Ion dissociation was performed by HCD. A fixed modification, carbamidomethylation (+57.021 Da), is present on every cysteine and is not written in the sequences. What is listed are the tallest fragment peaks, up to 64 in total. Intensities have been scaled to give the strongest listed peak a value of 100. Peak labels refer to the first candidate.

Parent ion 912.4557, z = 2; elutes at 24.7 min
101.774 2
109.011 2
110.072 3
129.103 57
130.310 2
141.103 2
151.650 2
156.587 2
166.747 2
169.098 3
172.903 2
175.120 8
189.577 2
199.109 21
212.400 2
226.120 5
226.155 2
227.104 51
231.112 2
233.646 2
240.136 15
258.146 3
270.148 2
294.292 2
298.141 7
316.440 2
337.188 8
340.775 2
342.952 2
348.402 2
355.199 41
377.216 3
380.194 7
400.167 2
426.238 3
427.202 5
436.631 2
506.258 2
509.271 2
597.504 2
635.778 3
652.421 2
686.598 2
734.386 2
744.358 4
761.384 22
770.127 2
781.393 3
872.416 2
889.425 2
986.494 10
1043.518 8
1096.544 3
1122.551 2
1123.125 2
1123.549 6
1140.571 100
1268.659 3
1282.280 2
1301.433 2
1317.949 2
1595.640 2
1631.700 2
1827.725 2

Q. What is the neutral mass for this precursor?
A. 1822.897 Da, obtained as 2 × (m/z − 1.00728).

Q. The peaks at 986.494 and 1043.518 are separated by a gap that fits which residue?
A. Here the gap is 57.024, a match for glycine (G) with its residue mass of 57.021.

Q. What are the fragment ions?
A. y1+ +R 175.120, y3+ +TT 377.216, y4+ +E 506.258, y7+ +PSA 761.384, y9+ +PQ 986.494, y10+ +G 1043.518, y11+ +P 1140.571, y12+ +K 1268.659, b4+ 427.202, b7+ +EKP 781.393, y7-NH3+ 744.358, y8-NH3+ 872.416, y11-H2O+ 1122.551, y11-NH3+ 1123.549, a2+ 231.112, internal APE 298.141, internal PEK-H2O 337.188, internal PEK 355.199, internal PGPQ 380.194, internal APEK 426.238, internal PEKPG 509.271

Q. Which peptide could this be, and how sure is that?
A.
1) (-17.03)-QFAPEKPGPQPSAETTR: 0.98

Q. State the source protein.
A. Beta-arrestin-2 (ARRB2, P32121), residues 173 to 189.

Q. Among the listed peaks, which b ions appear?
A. b4 and b7.

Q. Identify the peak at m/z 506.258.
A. You are looking at y4+ at m/z 506.258, which corresponds to the last 4 residues (ETTR), charge 1+.

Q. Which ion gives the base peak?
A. The ion observed at m/z 1140.571 is y11+. It represents the last 11 residues (PGPQPSAETTR), charge 1+.